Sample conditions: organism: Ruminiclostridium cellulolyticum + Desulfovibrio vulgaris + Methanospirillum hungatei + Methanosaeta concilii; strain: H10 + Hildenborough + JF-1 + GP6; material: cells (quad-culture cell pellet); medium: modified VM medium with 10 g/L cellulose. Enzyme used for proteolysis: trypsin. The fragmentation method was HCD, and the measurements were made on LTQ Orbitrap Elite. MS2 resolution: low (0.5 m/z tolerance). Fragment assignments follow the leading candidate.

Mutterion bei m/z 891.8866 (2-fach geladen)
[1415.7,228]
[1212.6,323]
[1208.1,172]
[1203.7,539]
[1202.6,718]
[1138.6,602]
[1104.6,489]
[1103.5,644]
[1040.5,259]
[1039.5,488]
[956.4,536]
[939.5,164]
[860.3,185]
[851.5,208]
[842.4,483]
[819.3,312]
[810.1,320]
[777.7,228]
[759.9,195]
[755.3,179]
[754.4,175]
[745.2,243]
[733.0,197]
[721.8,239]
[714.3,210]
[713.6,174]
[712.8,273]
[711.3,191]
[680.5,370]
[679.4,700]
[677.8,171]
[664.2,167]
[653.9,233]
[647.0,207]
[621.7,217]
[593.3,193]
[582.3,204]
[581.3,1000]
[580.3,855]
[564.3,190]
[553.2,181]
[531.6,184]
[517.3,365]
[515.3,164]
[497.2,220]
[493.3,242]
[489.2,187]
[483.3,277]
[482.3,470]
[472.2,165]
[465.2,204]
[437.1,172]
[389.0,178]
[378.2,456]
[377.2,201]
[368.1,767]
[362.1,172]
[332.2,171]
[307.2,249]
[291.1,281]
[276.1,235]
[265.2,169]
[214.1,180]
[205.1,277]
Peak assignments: y3 (291.1); y4 (378.2); y5 (493.3); y6 (580.3); y7 (679.4); y8 (842.4); y9 (956.4); y10 (1103.5); y11 (1202.6); y13 (1415.7); b2 (205.1); b3 (368.1); b4 (482.3); b5 (581.3); y9-NH3 (939.5); b4-NH3 (465.2); b5-NH3 (564.3); a5 (553.2); b5 isotope (582.3)
Best hit: M[+15.9949]GYNVVM[+15.9949]NYVSDSSGK
Confidence: 99%
Mods: oxidation on M1 and oxidation on M7 | Monoisotopic mass: 1781.7600 Da | Error: -0.8 ppm | Bond coverage: 12 of 15 | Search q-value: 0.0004 | Protein: Short-chain dehydrogenase/reductase SDR (Ccel_0911, B8I8P9) | Protein positions: 25-40 | Species: Ruminiclostridium cellulolyticum